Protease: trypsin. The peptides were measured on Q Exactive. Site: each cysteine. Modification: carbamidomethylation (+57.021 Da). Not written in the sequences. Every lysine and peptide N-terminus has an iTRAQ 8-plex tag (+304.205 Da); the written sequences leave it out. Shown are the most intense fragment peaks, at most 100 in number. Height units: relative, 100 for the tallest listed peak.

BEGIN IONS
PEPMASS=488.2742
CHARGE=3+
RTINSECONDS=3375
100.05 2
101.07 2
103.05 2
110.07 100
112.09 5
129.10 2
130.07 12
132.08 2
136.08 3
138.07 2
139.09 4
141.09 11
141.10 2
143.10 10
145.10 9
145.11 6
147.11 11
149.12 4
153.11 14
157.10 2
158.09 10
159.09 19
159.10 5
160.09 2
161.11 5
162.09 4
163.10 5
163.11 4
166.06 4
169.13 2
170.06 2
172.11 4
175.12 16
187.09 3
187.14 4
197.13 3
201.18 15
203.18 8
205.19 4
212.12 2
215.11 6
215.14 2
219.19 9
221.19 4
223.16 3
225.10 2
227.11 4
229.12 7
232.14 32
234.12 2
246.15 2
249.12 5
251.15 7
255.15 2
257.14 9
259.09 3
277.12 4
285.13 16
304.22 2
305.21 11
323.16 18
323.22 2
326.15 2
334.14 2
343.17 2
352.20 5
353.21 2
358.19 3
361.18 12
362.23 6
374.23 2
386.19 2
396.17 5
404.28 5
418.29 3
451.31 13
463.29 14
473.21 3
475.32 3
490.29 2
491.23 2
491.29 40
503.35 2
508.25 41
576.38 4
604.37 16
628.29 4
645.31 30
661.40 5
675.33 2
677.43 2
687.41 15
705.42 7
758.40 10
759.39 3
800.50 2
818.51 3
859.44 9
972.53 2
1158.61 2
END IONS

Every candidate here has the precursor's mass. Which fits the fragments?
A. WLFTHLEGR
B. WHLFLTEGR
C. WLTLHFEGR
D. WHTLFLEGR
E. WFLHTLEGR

C; WLTLHFEGR. Number of matched b and y ions: 7 for A, 5 for B, 13 for C, 5 for D and 5 for E.

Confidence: high
Matched peaks: y1 at 175.12; y2 at 232.14; y3 at 361.18; y4 at 508.25; y5 at 645.31; y5++ at 323.16; y6 at 758.40; y7 at 859.44; y8 at 972.53; b1 at 491.29; b2 at 604.37; b3 at 705.42; b4 at 818.51; y1-NH3 at 158.09; y2-NH3 at 215.11; y3-H2O at 343.17; y4-NH3 at 491.23; y5-NH3 at 628.29; b3-H2O at 687.41; b4-H2O at 800.50; a1 at 463.29; a2 at 576.38; a3 at 677.43; internal LT-CO at 187.14; internal LT-H2O at 197.13; internal LT at 215.14; internal LH-CO at 223.16; internal FE-CO at 249.12; internal LH at 251.15; internal HF-CO at 257.14; internal FE at 277.12; internal HF at 285.13; internal FEG at 334.14; internal TLH at 352.20; H immonium at 110.07; R-NH3 immonium at 112.09; W immonium at 159.09